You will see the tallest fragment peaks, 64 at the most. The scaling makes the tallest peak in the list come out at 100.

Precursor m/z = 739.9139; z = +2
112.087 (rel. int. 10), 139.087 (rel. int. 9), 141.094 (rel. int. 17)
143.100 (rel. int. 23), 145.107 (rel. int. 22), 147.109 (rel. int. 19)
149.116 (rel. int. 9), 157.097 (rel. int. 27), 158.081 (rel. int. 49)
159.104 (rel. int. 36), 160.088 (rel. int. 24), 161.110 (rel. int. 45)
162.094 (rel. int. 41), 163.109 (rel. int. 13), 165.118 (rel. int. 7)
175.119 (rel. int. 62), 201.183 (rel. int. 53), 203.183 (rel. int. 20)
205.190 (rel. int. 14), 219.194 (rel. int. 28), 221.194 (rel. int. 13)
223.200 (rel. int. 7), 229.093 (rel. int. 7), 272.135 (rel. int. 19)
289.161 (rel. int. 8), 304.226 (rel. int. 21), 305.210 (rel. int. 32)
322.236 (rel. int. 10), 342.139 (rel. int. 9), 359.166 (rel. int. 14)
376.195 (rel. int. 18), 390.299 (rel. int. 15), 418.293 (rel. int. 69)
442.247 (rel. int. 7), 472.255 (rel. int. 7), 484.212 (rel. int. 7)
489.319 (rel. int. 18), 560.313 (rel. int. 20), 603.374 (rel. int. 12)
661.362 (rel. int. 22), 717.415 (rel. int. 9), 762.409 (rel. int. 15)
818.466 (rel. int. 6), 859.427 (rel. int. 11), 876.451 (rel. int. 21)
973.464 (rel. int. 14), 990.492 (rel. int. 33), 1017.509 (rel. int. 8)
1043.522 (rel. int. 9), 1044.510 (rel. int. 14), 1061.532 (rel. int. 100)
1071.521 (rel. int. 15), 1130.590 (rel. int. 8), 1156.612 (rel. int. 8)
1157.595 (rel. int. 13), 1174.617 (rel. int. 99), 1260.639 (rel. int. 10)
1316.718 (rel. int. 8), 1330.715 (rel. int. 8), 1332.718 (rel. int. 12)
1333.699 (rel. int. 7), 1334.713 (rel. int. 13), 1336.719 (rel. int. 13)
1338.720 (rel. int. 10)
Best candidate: (itraq8)-IANNTTALSNR
Probability correct: 0.99
Mods: an iTRAQ 8-plex tag on the N-terminus | Chemical formula: C54[13C]7H107N20[15N]O21 | Calculated mass: 1477.8156 Da | Bonds covered: 9 of 10 | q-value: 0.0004 | Protein: Uncharacterized protein (PHATRDRAFT_45205, B7FWU2) | Species: Phaeodactylum tricornutum | Neutral mass: 1477.813 Da
Marked peaks: 1061.53 = y10, 418.29 = b1, 175.12 = y1, 990.49 = y9, 305.21 = whole tag, 661.36 = y6, 876.45 = y8, 560.31 = y5, 272.14 = y2-NH3, 376.20 = y3, 390.30 = a1, 762.41 = y7, 359.17 = y3-NH3, 973.46 = y9-NH3, 1044.51 = y10-NH3, 603.37 = b3, 859.43 = y8-NH3, 112.09 = imm. R-NH3, 717.42 = b4, 1043.52 = y10-H2O, 289.16 = y2, 472.26 = y4-NH3, 818.47 = b5

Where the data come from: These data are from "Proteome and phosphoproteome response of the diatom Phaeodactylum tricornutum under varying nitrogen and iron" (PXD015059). Sample source (organism): Phaeodactylum tricornutum. Proteins were cut into peptides with trypsin. Instrument | LTQ Orbitrap Velos.